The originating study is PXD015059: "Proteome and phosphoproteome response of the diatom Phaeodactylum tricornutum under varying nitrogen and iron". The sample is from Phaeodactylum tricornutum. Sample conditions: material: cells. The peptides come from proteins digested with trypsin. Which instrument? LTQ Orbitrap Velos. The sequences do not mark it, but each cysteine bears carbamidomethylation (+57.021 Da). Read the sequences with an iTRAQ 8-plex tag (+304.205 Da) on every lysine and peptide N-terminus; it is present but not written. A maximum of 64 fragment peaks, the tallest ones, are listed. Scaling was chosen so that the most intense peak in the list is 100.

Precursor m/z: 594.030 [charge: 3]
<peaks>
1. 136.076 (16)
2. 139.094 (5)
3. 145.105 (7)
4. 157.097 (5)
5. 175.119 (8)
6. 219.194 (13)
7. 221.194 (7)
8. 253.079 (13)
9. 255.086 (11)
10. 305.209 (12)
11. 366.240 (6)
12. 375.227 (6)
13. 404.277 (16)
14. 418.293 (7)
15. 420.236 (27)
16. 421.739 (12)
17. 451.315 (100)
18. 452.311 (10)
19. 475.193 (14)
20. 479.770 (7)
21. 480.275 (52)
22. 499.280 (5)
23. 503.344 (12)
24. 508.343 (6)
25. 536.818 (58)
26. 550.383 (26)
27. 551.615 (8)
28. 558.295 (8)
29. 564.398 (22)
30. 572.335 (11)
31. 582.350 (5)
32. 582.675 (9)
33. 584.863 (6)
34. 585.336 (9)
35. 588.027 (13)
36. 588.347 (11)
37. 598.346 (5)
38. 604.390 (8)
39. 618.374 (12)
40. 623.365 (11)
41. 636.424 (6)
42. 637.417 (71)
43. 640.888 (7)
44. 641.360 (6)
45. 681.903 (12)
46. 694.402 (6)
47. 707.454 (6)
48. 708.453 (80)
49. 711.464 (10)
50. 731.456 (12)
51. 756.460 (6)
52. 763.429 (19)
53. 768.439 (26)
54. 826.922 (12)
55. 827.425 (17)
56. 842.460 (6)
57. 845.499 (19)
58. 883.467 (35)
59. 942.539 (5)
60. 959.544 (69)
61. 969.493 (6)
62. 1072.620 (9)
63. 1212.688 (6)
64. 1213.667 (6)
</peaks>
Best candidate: VVDLNNLASVK
P(correct): 0.99
Theoretical neutral mass: 1779.0716 Da; Bond coverage: 10 of 10; Organism: Phaeodactylum tricornutum; Observed mass: 1779.068 Da
Fragment annotation: {"305.21": "intact tag", "404.28": "b1+", "451.32": "y1+", "503.34": "b2+", "550.38": "y2+", "588.03": "prec-H2O+++", "588.35": "prec-NH3+++", "618.37": "b3+", "637.42": "y3+", "708.45": "y4+", "731.46": "b4+", "845.50": "b5+", "959.54": "b6+", "1072.62": "b7+", "1212.69": "b9-H2O+", "1213.67": "b9-NH3+"}